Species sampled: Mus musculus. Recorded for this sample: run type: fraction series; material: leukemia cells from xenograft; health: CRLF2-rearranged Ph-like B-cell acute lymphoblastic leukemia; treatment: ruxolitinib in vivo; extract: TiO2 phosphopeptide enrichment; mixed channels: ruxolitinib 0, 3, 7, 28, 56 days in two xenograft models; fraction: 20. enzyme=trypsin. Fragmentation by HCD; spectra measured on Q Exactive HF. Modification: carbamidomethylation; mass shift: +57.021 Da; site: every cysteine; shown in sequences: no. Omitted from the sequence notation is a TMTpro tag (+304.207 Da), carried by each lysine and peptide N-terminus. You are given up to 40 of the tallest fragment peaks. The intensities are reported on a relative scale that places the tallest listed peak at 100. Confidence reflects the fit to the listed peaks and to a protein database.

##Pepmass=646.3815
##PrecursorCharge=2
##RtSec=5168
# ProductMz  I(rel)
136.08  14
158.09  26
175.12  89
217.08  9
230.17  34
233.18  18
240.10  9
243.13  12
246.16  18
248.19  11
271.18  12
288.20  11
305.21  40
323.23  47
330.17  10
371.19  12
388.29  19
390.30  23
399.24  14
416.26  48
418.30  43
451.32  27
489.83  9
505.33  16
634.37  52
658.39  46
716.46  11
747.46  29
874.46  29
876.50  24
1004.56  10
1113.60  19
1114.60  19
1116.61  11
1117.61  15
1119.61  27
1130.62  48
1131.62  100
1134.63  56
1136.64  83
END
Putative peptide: LSELEQLR
Confidence: 99%
PTMs: only the fixed ones
Formula: C50[13C]7H99N13[15N]2O18
Precursor error: +1.3 ppm
Explained intensity: 48%
Bonds covered: 7 of 7
Source protein: Runt-related transcription factor 1 (Runx1, Q03347)
Location: 198-205
Protein's organism: Mus musculus
Precursor neutral mass: 1290.748 Da
Labelled peaks: y1 175.12, b3 634.37, y3 416.26, y5 658.39, b1 418.30, tag ion 305.21, y7 874.46, b4 747.46, y1-NH3 158.09, b5 876.50, a1 390.30, b2 505.33, y3-NH3 399.24, int(LEQ) 371.19, int(EL) 243.13, y2-NH3 271.18, y2 288.20, int(SEL) 330.17, b6 1004.56, int(SE) 217.08